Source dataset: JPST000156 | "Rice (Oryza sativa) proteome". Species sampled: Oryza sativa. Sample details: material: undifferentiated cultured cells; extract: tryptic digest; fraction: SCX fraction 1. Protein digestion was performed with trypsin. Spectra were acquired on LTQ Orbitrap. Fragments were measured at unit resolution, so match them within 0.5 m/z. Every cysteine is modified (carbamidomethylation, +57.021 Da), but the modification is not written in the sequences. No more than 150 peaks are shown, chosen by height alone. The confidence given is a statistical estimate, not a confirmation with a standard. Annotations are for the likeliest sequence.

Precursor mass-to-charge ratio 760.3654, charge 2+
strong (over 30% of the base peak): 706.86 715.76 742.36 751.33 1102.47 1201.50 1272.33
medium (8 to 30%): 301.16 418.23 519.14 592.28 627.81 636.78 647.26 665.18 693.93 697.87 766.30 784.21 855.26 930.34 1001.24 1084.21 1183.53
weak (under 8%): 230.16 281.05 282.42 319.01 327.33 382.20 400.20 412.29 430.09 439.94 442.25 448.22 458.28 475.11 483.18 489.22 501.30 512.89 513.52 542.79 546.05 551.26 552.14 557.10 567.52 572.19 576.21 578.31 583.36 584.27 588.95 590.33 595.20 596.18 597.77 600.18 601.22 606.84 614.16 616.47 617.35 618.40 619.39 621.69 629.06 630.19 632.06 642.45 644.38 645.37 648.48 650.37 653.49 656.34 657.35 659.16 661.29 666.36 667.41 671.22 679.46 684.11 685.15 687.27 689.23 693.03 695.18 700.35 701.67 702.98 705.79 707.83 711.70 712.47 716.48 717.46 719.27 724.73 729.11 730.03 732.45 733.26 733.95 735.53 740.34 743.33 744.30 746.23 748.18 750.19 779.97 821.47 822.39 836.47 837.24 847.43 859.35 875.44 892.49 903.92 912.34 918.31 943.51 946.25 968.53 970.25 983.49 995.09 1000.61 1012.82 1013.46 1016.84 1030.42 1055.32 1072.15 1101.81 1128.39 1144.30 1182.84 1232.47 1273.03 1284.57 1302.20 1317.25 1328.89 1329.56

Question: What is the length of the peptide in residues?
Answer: It contains 16 residues.

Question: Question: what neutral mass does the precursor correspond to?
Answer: Applying (m/z − 1.00728) × 2 yields 1518.716 Da.

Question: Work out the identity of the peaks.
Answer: 319.01 y4, 519.14 y6, 590.33 y7, 661.29 y8, 1102.47 y12, 744.30 b7, 859.35 b8, 930.34 b9, 1001.24 b10, 1201.50 b12, 1272.33 b13, 636.78 b13^2, 1329.56 b14, 665.18 b14^2, 715.76 b15^2, 301.16 y4-H2O, 572.19 y7-H2O, 693.93 y15-H2O^2, 912.34 b9-H2O, 1183.53 b12-H2O, 418.23 y5 or b4, 751.33 p-H2O^2

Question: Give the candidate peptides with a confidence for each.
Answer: DSSKPTQDAATVAGTA
Reliability: almost certain
Alternative assignments: -

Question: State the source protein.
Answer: Expressed protein (LOC_Os03g17490, Q8H8U3), residues 162 to 177.

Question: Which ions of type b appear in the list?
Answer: b7, b8, b9, b10, b12, b13, b14 and b15.